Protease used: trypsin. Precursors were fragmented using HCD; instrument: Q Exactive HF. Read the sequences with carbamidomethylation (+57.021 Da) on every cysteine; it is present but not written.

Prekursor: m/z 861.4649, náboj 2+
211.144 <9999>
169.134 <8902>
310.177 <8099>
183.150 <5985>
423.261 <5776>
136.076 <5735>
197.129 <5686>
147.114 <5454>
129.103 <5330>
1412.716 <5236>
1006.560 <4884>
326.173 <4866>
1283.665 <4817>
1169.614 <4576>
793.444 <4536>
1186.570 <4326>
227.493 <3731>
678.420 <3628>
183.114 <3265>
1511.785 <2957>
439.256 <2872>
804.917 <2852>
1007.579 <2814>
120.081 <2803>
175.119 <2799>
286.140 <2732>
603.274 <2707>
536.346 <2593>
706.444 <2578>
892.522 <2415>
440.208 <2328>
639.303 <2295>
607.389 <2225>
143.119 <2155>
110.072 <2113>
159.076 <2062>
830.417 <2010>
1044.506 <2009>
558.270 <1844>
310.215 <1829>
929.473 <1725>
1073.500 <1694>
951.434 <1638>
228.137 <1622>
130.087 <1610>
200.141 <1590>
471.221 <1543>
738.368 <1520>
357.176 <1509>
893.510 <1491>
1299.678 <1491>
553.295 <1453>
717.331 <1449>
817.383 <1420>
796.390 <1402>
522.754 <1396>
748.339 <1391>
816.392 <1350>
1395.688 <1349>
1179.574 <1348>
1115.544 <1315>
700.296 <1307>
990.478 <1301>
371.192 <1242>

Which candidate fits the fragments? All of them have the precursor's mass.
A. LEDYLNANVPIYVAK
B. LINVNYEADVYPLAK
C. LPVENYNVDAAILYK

Answer: C (LPVENYNVDAAILYK). Matched b and y fragment ions: 3 for A, 2 for B and 24 for C.

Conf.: 0.99
Annotated peaks: 211.144: b2+ | 169.134: PV-CO internal | 310.177: y2+ | 183.150: a2+ | 423.261: y3+ | 136.076: imm Y | 197.129: PV internal | 147.114: y1+ | 129.103: y1-H2O+ | 1412.716: b13+ | 1006.560: y9+ | 326.173: PVE internal | 1283.665: y11+ | 1169.614: y10+ | 793.444: y7+ | 1186.570: b11+ | 678.420: y6+ | 1511.785: y13+ | 439.256: b4+ | 804.917: y14++ | 286.140: VDA internal | 536.346: y4+ | 892.522: y8+ | 607.389: y5+ | 830.417: b7+ | 1044.506: b9+ | 310.215: b3+ | 929.473: b8+ | 130.087: y1-NH3+ | 357.176: VDAA internal | 1299.678: b12+ | 553.295: b5+ | 796.390: y14-NH3++ | 1395.688: b13-NH3+ | 1115.544: b10+ | 371.192: DAAI internal